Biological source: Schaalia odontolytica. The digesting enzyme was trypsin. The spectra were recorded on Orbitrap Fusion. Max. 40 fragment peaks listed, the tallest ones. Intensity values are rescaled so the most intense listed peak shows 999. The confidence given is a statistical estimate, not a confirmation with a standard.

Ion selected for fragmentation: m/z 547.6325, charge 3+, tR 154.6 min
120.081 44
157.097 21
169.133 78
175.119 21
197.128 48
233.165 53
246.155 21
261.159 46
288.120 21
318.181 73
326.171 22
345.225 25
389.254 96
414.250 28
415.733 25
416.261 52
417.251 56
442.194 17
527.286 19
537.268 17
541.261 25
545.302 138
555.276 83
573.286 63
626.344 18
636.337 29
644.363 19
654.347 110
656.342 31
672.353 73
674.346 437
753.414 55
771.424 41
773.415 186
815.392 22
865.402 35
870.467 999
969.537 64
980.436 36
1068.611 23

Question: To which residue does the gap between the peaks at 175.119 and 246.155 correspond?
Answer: Difference 71.036, in line with alanine (A) (residue mass 71.037).

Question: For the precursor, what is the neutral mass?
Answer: 1639.876 Da, which is the difference m/z − 1.00728 multiplied by 3.

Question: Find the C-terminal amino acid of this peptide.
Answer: The residue is arginine (R).

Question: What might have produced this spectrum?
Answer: ATGETIVVPVEEAVAR [99%]

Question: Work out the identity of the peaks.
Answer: {"int. VP-CO": 169.13, "y1": 175.12, "int. VP": 197.13, "y2": 246.16, "int. TGE": 288.12, "int. PVE": 326.17, "y3": 345.23, "y4": 416.26, "b5-H2O": 442.19, "y5": 545.30, "b6-H2O": 555.28, "b6": 573.29, "a7": 644.36, "b7-H2O": 654.35, "y6-H2O": 656.34, "b7": 672.35, "y6": 674.35, "b8-H2O": 753.41, "b8": 771.42, "y7": 773.42, "y8": 870.47, "y9": 969.54, "y10": 1068.61}

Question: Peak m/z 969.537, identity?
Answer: m/z: 969.537 | Ion: y9 | Description: the last 9 residues (VPVEEAVAR), charge 1+

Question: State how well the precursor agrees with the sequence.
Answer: By calculation the m/z is 547.6333, which means an error of -1.5 ppm.

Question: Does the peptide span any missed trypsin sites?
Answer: Missed cleavages: none.